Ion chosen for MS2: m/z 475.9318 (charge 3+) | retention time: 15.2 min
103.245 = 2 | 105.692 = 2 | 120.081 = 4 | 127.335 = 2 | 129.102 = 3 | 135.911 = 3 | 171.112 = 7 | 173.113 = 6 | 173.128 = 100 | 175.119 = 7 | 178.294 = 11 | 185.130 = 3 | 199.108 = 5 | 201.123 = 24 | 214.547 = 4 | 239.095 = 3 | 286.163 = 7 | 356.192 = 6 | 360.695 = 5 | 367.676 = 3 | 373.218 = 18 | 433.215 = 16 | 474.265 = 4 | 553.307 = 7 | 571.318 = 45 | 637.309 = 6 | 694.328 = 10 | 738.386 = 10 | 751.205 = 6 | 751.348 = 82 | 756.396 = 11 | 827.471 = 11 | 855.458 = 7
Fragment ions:
mz,ion
175.12,y1 +R
373.22,y3 +PT
474.27,y4 +T
571.32,y5 +P
286.16,y5^2
201.12,b2 +LS
756.40,b7
855.46,b8 +V
356.19,y3-NH3
553.31,y5-H2O
738.39,b7-H2O
173.13,a2
827.47,a8
171.11,internal-PT-CO
199.11,internal-PT
Peptide call: LSRPNTSVPTPTR
Estimated confidence: very strong
Modified residues: none; Calculated mass: 1424.7736 Da; Precursor mass error: -0.0 ppm; Explained intensity: 61%; Backbone bonds with an ion: 6 of 12; Protein match: MGC115599 protein (MGC115599, Q4KLR3); Residues the ladder does not order: L1-S2, R3-S7, P11-T12

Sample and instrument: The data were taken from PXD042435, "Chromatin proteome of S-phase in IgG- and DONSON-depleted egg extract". The sample was taken from Xenopus laevis. Sample conditions: material: egg extract replicating chromatin; fraction: band 06. The digesting enzyme was trypsin. MS/MS acquired on Orbitrap Fusion Lumos.